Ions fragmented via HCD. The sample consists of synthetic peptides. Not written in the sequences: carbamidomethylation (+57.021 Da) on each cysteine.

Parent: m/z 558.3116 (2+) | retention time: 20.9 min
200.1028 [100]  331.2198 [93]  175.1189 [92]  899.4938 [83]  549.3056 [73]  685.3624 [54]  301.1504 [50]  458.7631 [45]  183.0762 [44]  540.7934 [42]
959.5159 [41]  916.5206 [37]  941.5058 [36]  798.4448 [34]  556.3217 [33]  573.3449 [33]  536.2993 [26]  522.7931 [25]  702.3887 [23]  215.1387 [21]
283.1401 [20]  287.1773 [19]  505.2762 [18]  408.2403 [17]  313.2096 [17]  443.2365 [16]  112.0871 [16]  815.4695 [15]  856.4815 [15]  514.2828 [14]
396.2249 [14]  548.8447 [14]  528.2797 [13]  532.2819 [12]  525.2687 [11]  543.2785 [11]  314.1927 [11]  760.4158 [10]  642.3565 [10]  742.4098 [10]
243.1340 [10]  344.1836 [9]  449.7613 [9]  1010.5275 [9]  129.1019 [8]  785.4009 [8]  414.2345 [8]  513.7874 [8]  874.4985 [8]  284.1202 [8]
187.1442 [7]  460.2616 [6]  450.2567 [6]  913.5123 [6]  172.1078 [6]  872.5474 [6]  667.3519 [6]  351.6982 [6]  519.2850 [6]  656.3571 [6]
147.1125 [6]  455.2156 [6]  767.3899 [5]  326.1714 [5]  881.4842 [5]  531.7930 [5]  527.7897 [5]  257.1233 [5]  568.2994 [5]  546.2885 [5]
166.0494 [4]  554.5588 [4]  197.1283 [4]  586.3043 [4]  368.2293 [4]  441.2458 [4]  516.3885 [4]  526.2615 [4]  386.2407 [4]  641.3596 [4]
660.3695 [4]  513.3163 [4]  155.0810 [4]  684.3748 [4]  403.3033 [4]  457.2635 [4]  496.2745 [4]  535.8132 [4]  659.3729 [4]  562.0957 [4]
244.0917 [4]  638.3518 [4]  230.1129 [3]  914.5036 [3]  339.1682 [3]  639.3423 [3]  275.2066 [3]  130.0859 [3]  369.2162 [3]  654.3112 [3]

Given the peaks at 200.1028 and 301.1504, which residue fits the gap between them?
That is a gap of 101.0476, so it matches threonine (T) (residue mass 101.0477).

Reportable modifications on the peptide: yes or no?
No modification to report.

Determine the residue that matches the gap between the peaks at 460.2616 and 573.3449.
Spacing 113.0833 -> leucine or isoleucine (L/I), residue mass 113.0841.

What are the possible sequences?
AQTLELERR
Conf.: 99%

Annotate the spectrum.
imm R-NH3 112.09
a2 172.11
y1 175.12
b2-NH3 183.08
int. TL-CO 187.14
int. TL-H2O 197.13
b2 200.10
int. TL 215.14
int. QT 230.11
int. LE 243.13
b3-H2O 283.14
b3-NH3 284.12
y4²⁺ 287.18
b3 301.15
y2-H2O 313.21
y2-NH3 314.19
int. TLE-H2O 326.17
y2 331.22
int. TLE 344.18
y5²⁺ 351.70
a4 386.24
b4-H2O 396.22
y6²⁺ 408.24
b4 414.23
y3-NH3 443.24
y7-H2O²⁺ 449.76
int. TLEL 457.26
y7²⁺ 458.76
y3 460.26
y8-H2O²⁺ 513.79
y8-NH3²⁺ 514.28
y8²⁺ 522.79
b5-H2O 525.27
int. ELER 528.28
b5 543.28
precursor-H2O²⁺ 549.31
y4-NH3 556.32
y4 573.34
b6-H2O 638.35
b6 656.36
y5-H2O 684.37
y5-NH3 685.36
y5 702.39
b7-H2O 767.39
b7 785.40
y6-NH3 798.44
y6 815.47
y7-NH3 899.49
a8 913.51
y7 916.52
b8 941.51